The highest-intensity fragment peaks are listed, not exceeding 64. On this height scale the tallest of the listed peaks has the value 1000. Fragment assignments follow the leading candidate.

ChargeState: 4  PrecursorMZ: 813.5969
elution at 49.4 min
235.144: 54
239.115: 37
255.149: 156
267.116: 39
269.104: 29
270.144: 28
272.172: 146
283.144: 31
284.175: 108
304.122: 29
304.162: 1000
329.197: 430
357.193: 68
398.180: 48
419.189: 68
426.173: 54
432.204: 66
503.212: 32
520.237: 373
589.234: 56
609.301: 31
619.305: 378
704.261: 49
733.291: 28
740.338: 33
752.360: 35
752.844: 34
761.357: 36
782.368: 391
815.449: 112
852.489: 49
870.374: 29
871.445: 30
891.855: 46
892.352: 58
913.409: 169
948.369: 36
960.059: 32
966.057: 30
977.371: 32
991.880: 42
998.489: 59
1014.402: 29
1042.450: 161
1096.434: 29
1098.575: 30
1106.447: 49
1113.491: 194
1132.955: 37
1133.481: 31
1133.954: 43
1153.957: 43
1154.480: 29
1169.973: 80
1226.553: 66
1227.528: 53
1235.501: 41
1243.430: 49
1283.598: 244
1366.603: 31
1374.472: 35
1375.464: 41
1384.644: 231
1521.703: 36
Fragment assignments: 304.162 (y2 +ER) | 419.189 (y3 +D) | 520.237 (y4 +T) | 619.305 (y5 +V) | 913.409 (y7 +MY) | 1042.450 (y8 +E) | 1113.491 (y9 +A) | 1283.598 (y11 +GL) | 1384.644 (y12 +T) | 1521.703 (y13 +H) | 761.357 (y13++) | 357.193 (b2 +[+57.0215]-WI) | 1169.973 (b19++) | 1235.501 (b20++ +M) | 503.212 (y4-NH3) | 752.844 (y13-NH3++) | 329.197 (a2) | 239.115 (internal-HT) | 426.173 (internal-SSNH)
Candidate: [+57.0215]-WISSNHYDC[+57.0215]SYEMHTGLAEMYVTDER
Estimated probability: 0.70
Other possibilities: none in contention
Neutral mass: 3250.358 Da

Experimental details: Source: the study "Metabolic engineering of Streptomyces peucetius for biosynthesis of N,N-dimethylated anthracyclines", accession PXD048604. This sample is of Streptomyces peucetius subsp. caesius origin. Cleavage enzyme: trypsin. Data were collected with HCD fragmentation on Q Exactive HF.